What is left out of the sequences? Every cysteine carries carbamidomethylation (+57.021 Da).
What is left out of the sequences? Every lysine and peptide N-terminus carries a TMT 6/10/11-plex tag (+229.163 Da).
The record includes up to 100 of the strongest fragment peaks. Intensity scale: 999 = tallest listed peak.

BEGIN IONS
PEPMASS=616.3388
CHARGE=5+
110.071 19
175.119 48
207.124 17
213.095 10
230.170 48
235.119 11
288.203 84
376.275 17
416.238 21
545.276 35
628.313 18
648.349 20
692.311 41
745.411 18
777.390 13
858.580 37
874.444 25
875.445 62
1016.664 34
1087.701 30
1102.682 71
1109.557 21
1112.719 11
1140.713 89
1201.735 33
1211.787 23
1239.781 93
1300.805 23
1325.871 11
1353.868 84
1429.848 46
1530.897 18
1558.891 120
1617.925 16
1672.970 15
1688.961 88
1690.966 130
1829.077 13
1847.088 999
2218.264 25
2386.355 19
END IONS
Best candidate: DAEM[Oxidation]PATEKDLAEDAPWKK
Certainty: probable
Could also be: none close
Modifications: oxidation on M4 | Monoisotopic mass: 3076.6562 Da | Precursor mass error: +0.5 ppm | Share of listed intensity explained: 11% | Cleavages seen: 7 of 18 | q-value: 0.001 | Protein: Filamin-A (FLNA, P21333) | Organism: Homo sapiens | Order not fixed by the main ion series: D1-A2, P5-A6, T7-D14, P16-K18
Interpreted peaks: 230.17 intact tag, 376.28 y1, 416.24 b2, 545.28 b3, 628.31 b4-CH4SO, 692.31 b4, 1016.66 y4, 1087.70 y5, 2218.26 y13, 2386.36 y15

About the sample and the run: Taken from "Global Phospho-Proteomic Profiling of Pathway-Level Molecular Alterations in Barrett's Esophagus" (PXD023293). organism=Homo sapiens. Sample details: material: esophageal biopsy; multiplexed: Barrett's esophagus, paired adjacent normal and non-Barrett's control biopsies. The protease here was trypsin. The instrument used was Q Exactive HF-X. Charge deconvolution was applied to those fragments whose charge was readable.